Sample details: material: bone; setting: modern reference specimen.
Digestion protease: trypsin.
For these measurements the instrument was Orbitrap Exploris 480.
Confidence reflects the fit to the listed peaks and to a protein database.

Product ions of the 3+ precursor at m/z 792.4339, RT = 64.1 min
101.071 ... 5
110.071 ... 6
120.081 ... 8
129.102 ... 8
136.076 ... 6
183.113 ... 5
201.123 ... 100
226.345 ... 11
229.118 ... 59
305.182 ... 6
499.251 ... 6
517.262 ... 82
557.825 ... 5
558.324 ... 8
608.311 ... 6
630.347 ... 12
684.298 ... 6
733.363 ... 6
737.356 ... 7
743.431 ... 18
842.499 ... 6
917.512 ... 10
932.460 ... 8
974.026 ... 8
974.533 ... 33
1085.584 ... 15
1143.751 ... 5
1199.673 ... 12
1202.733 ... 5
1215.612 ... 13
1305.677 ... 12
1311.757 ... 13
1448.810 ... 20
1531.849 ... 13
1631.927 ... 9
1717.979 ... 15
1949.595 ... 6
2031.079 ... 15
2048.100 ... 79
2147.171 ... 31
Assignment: DIVTNNGVIHLIDQVLIPDSAK at M+1 - moderate or DIVTNNGVIHLIDEVLIPDSAK - very weak
More than one sequence is compatible with the scan.
Measured neutral mass: 2374.280 Da (M+1 peak)
Annotation for the leading candidate:
101.071 ... 5 immonium Q
110.071 ... 6 immonium H
120.081 ... 8 ?
129.102 ... 8 y1-H2O
136.076 ... 6 ?
183.113 ... 5 ?
201.123 ... 100 a2
226.345 ... 11 ?
229.118 ... 59 b2
305.182 ... 6 y3
499.251 ... 6 y5-H2O
517.262 ... 82 y5
557.825 ... 5 ?
558.324 ... 8 ?
608.311 ... 6 ?
630.347 ... 12 y6
684.298 ... 6 ?
733.363 ... 6 ?
737.356 ... 7 ?
743.431 ... 18 y7
842.499 ... 6 y8
917.512 ... 10 ?
932.460 ... 8 ?
974.026 ... 8 ?
974.533 ... 33 ?
1085.584 ... 15 y10
1143.751 ... 5 ?
1199.673 ... 12 ?
1202.733 ... 5 ?
1215.612 ... 13 ?
1305.677 ... 12 ?
1311.757 ... 13 y12
1448.810 ... 20 y13
1531.849 ... 13 ?
1631.927 ... 9 ?
1717.979 ... 15 y16
1949.595 ... 6 ?
2031.079 ... 15 ?
2048.100 ... 79 ?
2147.171 ... 31 ?